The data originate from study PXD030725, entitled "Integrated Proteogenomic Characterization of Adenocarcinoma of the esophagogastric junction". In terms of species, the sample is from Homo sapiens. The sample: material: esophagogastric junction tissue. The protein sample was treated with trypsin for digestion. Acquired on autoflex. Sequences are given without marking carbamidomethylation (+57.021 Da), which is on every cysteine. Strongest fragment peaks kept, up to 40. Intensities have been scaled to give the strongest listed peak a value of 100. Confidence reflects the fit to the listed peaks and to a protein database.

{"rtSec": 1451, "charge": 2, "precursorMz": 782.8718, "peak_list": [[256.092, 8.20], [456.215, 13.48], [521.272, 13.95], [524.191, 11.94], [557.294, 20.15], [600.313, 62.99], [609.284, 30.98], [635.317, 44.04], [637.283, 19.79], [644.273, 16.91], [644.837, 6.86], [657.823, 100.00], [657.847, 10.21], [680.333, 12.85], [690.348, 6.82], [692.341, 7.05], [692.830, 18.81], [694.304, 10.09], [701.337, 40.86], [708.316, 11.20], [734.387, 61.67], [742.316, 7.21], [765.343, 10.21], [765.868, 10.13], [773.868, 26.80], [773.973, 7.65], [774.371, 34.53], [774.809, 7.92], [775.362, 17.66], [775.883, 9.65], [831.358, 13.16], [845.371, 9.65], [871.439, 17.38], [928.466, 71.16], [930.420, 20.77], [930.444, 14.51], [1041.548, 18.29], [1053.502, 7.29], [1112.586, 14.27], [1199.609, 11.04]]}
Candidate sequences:
* YSN(deam)SALGHVNCTIK 0.99
Formula: C66H105N19O23S
Theoretical neutral mass: 1563.7351 Da
Mass error: -3.9 ppm
Share of listed intensity explained: 78%
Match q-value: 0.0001
Protein match: Reticulon-4 (RTN4, Q9NQC3)
Location: 1091-1104
Organism: Homo sapiens
Neutral mass: 1563.729 Da
Explained peaks: 521.272 y4, 524.191 b5, 600.313 y11(2+), 609.284 a6, 635.317 y5, 637.283 b6, 644.273 b12-18(2+), 657.823 y12(2+), 692.341 y13-18(2+), 692.830 y13-17(2+), 694.304 b7, 701.337 y13(2+), 734.387 y6, 773.868 parent-18(2+), 774.371 parent-17(2+), 831.358 b8, 871.439 y7, 928.466 y8, 930.420 b9, 1041.548 y9, 1112.586 y10, 1199.609 y11